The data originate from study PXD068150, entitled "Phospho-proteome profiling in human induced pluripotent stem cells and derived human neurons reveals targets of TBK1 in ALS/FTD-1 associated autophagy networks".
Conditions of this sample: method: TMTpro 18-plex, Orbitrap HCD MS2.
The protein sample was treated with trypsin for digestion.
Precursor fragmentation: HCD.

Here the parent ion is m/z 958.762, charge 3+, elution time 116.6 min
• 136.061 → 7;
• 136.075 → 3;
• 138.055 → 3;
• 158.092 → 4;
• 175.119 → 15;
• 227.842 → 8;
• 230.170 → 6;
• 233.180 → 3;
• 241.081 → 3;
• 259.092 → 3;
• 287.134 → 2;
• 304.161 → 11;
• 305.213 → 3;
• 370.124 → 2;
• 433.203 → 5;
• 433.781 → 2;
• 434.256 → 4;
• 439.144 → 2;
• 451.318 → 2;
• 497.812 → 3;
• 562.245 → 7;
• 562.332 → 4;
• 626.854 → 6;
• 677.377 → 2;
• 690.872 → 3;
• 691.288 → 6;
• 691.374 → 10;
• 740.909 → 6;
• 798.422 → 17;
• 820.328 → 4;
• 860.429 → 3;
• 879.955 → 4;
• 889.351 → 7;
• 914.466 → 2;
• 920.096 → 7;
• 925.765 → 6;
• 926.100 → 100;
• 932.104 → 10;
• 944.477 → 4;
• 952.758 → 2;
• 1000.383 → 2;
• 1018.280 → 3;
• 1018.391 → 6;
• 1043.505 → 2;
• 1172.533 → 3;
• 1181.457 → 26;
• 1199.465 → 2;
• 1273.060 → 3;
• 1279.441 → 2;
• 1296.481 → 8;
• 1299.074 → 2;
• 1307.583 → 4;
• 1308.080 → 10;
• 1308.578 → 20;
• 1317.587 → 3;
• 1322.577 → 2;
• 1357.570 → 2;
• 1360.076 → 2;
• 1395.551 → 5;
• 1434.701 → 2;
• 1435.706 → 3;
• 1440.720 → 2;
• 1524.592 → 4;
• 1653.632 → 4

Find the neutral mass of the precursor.
The calculation (m/z − 1.00728) × 3 returns 2873.264 Da.

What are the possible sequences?
(tmtpro)-EK(tmtpro)QEEEVDYES(ph)EEEEER - confident

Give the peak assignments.
926.100 [prec-H3PO4³⁺]; 1181.457 [y(9)-H3PO4]; 798.422 [b(8)²⁺]; 175.119 [y(1)]; 304.161 [y(2)]; 691.374 [b(6)²⁺]; 1296.481 [y(10)-H3PO4]; 562.245 [y(4)]; 889.351 [y(7)-H3PO4]; 1018.391 [y(8)-H3PO4]; 691.288 [y(5)]; 740.909 [b(7)²⁺]; 626.854 [b(5)²⁺]; 433.203 [y(3)]; 1395.551 [y(11)-H3PO4]; 820.328 [y(6)]; 562.332 [b(4)²⁺]; 434.256 [b(1)]; 1524.592 [y(12)-H3PO4]; 158.092 [y(1)-NH3]; 879.955 [b(9)²⁺]; 944.477 [b(10)²⁺]; 1653.632 [y(13)-H3PO4]; 259.092 [EE internal]; 241.081 [EE-H2O internal]; 305.213 [cleaved tag]; 497.812 [b(3)²⁺]; 136.075 [Y immonium]; 1043.505 [b(12)-H3PO4²⁺]; 952.758 [prec-H2O³⁺]; 1279.441 [y(9)]; 433.781 [b(2)²⁺]; 287.134 [y(2)-NH3]

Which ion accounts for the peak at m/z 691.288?
The peak at m/z 691.288 is the ion y(5), which here means the last 5 residues (EEEER), charge 1+.

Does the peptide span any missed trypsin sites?
1 found, after K2.